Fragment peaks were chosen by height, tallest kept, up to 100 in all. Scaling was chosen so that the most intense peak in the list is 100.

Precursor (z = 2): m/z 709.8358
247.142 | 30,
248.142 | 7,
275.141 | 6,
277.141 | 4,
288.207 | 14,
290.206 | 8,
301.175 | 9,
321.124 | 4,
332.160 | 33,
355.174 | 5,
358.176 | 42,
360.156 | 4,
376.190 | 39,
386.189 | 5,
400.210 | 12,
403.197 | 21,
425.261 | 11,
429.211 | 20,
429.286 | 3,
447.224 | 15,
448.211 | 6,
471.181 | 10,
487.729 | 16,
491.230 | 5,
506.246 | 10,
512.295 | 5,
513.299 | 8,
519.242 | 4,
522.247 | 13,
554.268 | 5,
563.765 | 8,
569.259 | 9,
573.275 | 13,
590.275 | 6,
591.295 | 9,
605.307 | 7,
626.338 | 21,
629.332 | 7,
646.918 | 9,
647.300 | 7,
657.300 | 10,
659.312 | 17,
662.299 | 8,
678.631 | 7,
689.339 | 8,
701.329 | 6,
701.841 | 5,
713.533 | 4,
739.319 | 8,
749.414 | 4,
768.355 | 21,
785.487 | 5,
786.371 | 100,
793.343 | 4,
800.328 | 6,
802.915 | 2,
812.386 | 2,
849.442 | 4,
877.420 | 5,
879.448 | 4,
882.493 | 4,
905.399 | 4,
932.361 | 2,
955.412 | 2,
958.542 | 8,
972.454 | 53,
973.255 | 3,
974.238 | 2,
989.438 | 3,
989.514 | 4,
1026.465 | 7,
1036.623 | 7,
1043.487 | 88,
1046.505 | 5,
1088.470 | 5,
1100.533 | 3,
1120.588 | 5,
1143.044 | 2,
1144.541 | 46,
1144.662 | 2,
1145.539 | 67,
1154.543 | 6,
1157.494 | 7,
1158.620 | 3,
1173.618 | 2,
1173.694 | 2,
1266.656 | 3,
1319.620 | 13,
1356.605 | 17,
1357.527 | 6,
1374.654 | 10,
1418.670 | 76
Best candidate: [+26.0157]-TFTAWC[+57.0215]NSHLR
Conf.: possible
Alternative assignments: none
Peak identities: a2 = 247.142; b2 = 275.141; y2 = 288.207; b3-18 = 358.176; b3 = 376.190; y3 = 425.261; b4-18 = 429.211; b4 = 447.224; y4 = 512.295; y8^2 = 522.247; y9-18^2 = 563.765; y5 = 626.338; p-17^2 = 701.329; y6-18 = 768.355; y6 = 786.371; b6 = 793.343; y7-17 = 955.412; y7 = 972.454; y8-17 = 1026.465; y8 = 1043.487; y9 = 1144.541; p = 1418.670

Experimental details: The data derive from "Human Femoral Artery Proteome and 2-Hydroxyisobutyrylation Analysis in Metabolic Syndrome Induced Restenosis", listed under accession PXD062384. Origin (species): Homo sapiens. Peptides were generated by digestion with trypsin. The peptides were measured on timsTOF Pro. These are deconvoluted peaks, so an ion of higher charge, the precursor included, can appear at its 1+ m/z.